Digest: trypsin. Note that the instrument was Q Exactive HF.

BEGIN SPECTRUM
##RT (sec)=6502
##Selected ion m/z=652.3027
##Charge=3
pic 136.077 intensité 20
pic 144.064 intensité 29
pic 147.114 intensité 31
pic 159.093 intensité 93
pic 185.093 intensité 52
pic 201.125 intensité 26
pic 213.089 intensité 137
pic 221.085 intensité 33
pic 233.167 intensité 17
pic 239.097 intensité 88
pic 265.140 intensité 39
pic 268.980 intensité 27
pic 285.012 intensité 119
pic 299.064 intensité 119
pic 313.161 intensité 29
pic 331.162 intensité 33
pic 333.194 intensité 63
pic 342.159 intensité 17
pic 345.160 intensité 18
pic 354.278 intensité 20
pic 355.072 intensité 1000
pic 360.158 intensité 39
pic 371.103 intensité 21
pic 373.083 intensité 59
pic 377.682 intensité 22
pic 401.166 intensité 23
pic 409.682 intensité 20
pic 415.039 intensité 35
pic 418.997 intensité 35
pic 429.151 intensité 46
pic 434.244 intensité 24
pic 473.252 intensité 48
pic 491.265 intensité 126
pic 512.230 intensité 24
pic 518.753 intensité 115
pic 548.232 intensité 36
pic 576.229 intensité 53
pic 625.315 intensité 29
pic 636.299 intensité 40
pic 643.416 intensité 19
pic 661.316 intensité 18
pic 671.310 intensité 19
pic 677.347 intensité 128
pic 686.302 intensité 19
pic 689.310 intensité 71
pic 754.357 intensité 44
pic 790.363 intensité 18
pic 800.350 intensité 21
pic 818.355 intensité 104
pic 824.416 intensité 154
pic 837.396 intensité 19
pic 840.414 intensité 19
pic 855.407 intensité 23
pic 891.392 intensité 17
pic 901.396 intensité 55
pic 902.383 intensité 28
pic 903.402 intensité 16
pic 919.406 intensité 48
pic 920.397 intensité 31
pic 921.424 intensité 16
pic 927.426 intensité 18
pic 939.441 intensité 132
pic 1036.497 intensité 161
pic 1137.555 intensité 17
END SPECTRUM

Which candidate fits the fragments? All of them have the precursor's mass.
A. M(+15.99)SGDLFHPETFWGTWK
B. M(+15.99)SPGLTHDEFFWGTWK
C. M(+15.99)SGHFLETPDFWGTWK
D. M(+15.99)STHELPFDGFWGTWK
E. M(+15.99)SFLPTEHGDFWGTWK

Choice C, M(+15.99)SGHFLETPDFWGTWK.

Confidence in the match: 98%
Peaks accounted for:
m/z 147.114: y1
m/z 159.093: W immonium
m/z 333.194: y2
m/z 342.159: internal-GHF
m/z 345.160: b6++
m/z 360.158: internal-PDF
m/z 409.682: b7++
m/z 434.244: y3
m/z 473.252: y4-H2O
m/z 491.265: y4
m/z 512.230: b5-CH4SO
m/z 518.753: y8++
m/z 548.232: a5
m/z 576.229: b5
m/z 625.315: b6-CH4SO
m/z 661.316: a6
m/z 677.347: y5
m/z 689.310: b6
m/z 754.357: b7-CH4SO
m/z 790.363: a7
m/z 800.350: b7-H2O
m/z 818.355: b7
m/z 824.416: y6
m/z 855.407: b8-CH4SO
m/z 901.396: b8-H2O
m/z 919.406: b8
m/z 921.424: y7-H2O
m/z 939.441: y7
m/z 1036.497: y8
m/z 1137.555: y9